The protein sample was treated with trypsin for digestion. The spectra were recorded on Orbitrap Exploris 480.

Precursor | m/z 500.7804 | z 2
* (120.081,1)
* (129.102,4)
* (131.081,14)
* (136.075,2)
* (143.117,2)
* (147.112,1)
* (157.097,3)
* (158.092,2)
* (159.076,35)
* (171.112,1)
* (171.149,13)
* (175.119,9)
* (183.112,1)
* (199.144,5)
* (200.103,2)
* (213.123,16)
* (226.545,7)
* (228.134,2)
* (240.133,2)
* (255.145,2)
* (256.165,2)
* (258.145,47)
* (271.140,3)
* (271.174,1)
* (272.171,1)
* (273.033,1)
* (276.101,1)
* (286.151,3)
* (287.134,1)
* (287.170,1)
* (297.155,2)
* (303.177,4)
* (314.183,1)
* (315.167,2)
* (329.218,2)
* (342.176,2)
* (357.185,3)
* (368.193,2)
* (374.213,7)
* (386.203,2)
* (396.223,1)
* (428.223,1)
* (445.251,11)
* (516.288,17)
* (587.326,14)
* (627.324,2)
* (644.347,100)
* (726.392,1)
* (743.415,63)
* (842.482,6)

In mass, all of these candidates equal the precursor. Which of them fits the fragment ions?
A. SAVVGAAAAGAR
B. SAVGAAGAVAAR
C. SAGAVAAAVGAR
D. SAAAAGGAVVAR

Selected: A, SAVVGAAAAGAR.

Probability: 99%
Ions assigned: {"175.119": "y1", "303.177": "y3", "374.213": "y4", "445.251": "y5", "516.288": "y6", "587.326": "y7", "644.347": "y8", "743.415": "y9", "842.482": "y10", "159.076": "b2", "258.145": "b3", "158.092": "y1-NH3", "286.151": "y3-NH3", "357.185": "y4-NH3", "428.223": "y5-NH3", "627.324": "y8-NH3", "726.392": "y9-NH3", "240.133": "b3-H2O", "396.223": "b5-H2O", "131.081": "a2", "129.102": "internal-VG-CO", "143.117": "internal-AV-CO", "157.097": "internal-VG", "171.112": "internal-AV", "171.149": "internal-VV-CO", "199.144": "internal-VV", "200.103": "internal-GAA", "228.134": "internal-VGA", "256.165": "internal-VVG", "271.140": "internal-GAAA"}